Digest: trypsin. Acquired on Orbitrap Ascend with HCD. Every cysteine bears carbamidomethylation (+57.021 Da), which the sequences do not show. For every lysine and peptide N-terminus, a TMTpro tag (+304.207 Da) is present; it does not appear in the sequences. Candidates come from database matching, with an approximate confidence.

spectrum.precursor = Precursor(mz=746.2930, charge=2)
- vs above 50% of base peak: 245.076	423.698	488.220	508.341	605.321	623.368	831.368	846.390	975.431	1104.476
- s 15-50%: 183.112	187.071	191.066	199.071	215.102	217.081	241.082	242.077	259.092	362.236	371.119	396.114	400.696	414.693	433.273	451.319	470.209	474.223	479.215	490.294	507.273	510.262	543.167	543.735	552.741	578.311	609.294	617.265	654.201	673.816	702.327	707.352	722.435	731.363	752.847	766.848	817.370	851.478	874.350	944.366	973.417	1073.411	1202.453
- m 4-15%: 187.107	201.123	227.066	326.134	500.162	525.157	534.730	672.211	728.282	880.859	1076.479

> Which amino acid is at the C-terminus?
That is glycine (G).

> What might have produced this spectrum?
GAGDGS(ph)DEEVDG [0.99]

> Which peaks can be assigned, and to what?
y2	191.066
b1	362.236
b2	433.273
b3	490.294
b4	605.321
b6-H3PO4	731.363
b7-H3PO4	846.390
b7	944.366
b8-H3PO4	975.431
b8	1073.411
b9-H3PO4	1104.476
b9	1202.453

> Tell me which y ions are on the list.
y2.

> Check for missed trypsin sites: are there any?
Missed sites: 0.